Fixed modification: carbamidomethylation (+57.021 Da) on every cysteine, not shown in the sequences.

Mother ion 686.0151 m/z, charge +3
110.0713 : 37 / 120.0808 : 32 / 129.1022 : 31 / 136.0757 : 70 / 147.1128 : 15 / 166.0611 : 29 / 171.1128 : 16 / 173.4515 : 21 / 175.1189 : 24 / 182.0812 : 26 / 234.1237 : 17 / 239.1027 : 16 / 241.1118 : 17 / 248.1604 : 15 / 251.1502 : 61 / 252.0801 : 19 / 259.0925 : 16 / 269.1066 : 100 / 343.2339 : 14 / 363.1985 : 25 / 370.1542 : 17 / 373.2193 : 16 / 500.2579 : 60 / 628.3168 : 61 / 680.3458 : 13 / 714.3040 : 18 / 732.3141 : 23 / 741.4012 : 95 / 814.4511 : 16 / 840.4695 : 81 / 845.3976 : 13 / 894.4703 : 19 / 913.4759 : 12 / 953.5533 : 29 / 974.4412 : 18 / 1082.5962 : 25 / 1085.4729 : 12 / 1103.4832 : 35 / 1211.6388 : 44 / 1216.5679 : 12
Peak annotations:
  175.1189 y1 +R
  363.1985 y3 +ST
  500.2579 y4 +H
  628.3168 y5 +Q
  741.4012 y6 +L
  840.4695 y7 +V
  953.5533 y8 +I
  1082.5962 y9 +E
  1211.6388 y10 +E
  894.4703 y15^2
  269.1066 b2 +MH
  370.1542 b3 +T
  732.3141 b6 +FNT
  845.3976 b7 +I
  974.4412 b8 +E
  1103.4832 b9 +E
  1216.5679 b10 +I
  714.3040 b6-H2O
  1085.4729 b9-H2O
  241.1118 a2
  680.3458 parent-NH3^3
  259.0925 EE internal
  110.0713 imm. H
  120.0808 imm. F
Assignment: MHTFNTIEEIVLQHSTR (confident)
Molecular formula: C89H142N26O28S | Calculated monoisotopic mass: 2055.0208 Da | Share of listed intensity explained: 68% | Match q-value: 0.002 | Protein's organism: Sulfurospirillum multivorans | Neutral mass: 2055.023 Da

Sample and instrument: The study covers Sulfurospirillum multivorans and Sulfurospirillum cavolei NBRC 109482. Experimental condition: material: cells; extract: crude extract, short SDS gel cleanup. The sample was digested using trypsin. Fragmentation: HCD; instrument: Orbitrap Fusion.